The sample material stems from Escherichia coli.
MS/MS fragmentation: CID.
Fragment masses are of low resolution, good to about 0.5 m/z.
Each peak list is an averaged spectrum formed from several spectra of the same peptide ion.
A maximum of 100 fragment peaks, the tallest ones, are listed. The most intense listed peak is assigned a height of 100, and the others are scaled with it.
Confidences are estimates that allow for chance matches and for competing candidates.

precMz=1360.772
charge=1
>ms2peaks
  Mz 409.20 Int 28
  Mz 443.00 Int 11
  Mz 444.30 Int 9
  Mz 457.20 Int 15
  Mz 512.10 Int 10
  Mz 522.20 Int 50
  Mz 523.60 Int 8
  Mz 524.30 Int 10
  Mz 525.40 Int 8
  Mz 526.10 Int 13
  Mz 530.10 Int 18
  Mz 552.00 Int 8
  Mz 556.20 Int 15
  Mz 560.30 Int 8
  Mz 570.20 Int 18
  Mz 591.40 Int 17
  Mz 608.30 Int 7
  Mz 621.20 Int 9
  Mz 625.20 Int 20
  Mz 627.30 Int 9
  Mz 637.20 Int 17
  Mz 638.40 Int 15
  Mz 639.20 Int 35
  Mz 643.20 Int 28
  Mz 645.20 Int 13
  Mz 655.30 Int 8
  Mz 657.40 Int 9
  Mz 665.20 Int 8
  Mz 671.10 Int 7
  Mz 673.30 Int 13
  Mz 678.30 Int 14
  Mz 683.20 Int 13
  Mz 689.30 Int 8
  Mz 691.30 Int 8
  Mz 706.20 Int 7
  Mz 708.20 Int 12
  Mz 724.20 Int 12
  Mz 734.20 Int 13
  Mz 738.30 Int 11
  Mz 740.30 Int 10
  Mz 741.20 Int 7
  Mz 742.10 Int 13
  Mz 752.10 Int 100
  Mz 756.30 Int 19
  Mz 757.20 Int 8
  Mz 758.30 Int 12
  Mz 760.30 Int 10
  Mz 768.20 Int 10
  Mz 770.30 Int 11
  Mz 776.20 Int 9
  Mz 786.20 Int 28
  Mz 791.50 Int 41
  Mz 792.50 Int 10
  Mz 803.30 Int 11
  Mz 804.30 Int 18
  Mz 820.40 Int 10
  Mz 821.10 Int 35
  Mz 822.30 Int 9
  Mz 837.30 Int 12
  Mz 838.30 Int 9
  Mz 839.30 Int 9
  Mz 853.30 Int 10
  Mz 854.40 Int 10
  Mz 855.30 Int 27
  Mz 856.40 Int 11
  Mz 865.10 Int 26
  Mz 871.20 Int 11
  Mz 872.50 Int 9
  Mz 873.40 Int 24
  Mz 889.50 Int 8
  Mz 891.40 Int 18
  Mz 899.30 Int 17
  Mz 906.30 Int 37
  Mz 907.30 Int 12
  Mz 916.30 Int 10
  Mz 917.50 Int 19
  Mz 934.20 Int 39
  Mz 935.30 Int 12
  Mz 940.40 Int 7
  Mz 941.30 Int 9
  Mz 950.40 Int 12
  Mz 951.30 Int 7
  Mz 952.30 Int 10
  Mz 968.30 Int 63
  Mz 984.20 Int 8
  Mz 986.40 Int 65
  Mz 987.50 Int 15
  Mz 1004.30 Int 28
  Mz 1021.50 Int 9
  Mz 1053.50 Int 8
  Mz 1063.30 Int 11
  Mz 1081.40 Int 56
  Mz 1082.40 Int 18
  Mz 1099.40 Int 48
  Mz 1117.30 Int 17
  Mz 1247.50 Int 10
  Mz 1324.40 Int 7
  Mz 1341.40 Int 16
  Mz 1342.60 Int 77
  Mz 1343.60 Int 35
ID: LLIDDLSFSIPK
Estimated confidence: almost certain, 99%
PTMs: none
Molecular formula: C64H105N13O19
Monoisotopic mass: 1359.7650 Da
Matched intensity: 31%
Bond coverage: 7 of 11
From protein: Energy-dependent translational throttle protein EttA (ettA, P0A9W3)
Location: 337-348
Order taken from the database: S9-K12
Peak assignments:
| m/z | ion |
|---|---|
| 444.30 | y4 |
| 678.30 | y6 +SF |
| 791.50 | y7 +L |
| 906.30 | y8 +D |
| 1021.50 | y9 +D |
| 1247.50 | y11 +LI |
| 570.20 | b5 |
| 683.20 | b6 +L |
| 770.30 | b7 +S |
| 917.50 | b8 +F |
| 665.20 | b6-H2O |
| 752.10 | b7-H2O |
| 899.30 | b8-H2O |
| 986.40 | b9-H2O |
| 1099.40 | b10-H2O |
| 655.30 | a6 |
| 1342.60 | parent-H2O |
| 792.50 | y7 isotope |
| 907.30 | y8 isotope |
| 987.50 | b9-H2O isotope |